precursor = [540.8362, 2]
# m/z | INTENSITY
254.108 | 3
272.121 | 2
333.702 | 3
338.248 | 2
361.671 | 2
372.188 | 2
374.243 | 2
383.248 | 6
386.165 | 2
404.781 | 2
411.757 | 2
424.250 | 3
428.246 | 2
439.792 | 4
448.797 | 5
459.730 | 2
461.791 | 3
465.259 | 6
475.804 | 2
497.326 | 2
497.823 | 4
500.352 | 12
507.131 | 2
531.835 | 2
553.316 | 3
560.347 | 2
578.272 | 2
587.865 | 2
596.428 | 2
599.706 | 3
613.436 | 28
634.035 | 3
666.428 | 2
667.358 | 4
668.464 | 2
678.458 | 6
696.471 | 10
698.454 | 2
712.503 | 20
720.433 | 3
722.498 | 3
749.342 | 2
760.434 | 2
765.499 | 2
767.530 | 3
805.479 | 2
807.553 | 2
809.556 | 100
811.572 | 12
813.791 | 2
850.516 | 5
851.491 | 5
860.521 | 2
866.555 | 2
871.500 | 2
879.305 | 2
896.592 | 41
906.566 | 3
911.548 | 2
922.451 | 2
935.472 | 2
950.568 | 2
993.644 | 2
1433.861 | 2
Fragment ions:
mz,ion
809.56,y7
896.59,y8
613.44,y5
712.50,y6
500.35,y4
678.46,PVLRLV internal
850.52,b8
448.80,y8(2+)
439.79,y8-18(2+)
254.11,b3-18
272.12,b3
531.84,precursor-18(2+)
497.33,y9(2+)
993.64,y9
Best match: SPSPVLRLVL
Confidence in the match: near certain
Modified residues: none
Elemental formula: C50H89N13O13
Calculated monoisotopic mass: 1079.6703 Da
Mass error: -11.5 ppm
Share of listed intensity explained: 62%
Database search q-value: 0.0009
Source protein: Eukaryotic translation initiation factor 4 gamma 3 (EIF4G3, O43432)
Protein positions: 230-239
Precursor neutral mass: 1079.658 Da
Order not shown by the fragments: R7-L8, V9-L10

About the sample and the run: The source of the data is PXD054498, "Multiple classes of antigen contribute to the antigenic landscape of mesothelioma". This one is from Homo sapiens. Recorded for this sample: material: pleural effusion cells; clinical group: epithelioid malignant pleural mesothelioma; extract: HLA class I peptides (W6/32 immunoprecipitation). A protease was not used on the sample before the peptides were measured. Data acquired on Bruker Daltonics timsTOF series.